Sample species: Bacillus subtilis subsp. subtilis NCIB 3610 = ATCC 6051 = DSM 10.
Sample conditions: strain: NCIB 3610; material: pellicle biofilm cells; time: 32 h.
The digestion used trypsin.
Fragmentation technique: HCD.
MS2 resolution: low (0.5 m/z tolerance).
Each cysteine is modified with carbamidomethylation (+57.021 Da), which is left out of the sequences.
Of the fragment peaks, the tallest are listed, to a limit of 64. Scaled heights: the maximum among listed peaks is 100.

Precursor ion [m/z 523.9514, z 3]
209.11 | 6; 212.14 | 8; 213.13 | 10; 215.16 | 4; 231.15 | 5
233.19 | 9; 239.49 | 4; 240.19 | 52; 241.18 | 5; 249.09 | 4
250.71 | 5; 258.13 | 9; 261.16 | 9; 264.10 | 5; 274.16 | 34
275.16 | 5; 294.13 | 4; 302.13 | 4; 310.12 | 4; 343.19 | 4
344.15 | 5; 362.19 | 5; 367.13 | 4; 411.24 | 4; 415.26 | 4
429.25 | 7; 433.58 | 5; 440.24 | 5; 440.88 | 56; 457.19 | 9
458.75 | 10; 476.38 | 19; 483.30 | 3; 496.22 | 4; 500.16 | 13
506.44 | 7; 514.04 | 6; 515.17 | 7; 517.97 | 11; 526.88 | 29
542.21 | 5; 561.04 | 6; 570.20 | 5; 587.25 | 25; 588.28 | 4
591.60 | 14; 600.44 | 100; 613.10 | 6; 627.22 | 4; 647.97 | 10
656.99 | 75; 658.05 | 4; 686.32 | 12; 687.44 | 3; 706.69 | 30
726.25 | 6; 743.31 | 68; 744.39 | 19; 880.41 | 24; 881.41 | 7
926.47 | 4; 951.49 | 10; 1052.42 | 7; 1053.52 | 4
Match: GTVIFTAHGVSPEVR
Confidence: 0.99
Modifications: none
Calculated mass: 1568.8311 Da
Share of listed intensity explained: 65%
Bonds covered: 10 of 14
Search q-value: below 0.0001
Source protein: 4-hydroxy-3-methylbut-2-enyl diphosphate reductase (ispH, P54473)
Position in protein: 74-88
Organism: Bacillus subtilis
Order not fixed by the main ion series: G1-T2, F5-T6, P12-E13, V14-R15
What each peak is: 600.44 (y11^2), 656.99 (y12^2), 743.31 (y7), 440.88 (y8^2), 274.16 (y2), 706.69 (y13^2), 526.88 (y10^2 or b11-H2O^2), 587.25 (y5), 880.41 (y8), 744.39 (y7 M+1), 476.38 (y9^2), 500.16 (y4), 686.32 (y6), 951.49 (y9), 647.97 (y12-H2O^2), 258.13 (b3), 881.41 (y8 M+1), 570.20 (y5-NH3), 588.28 (y5 M+1), 343.19 (a4), 687.44 (y6 M+1)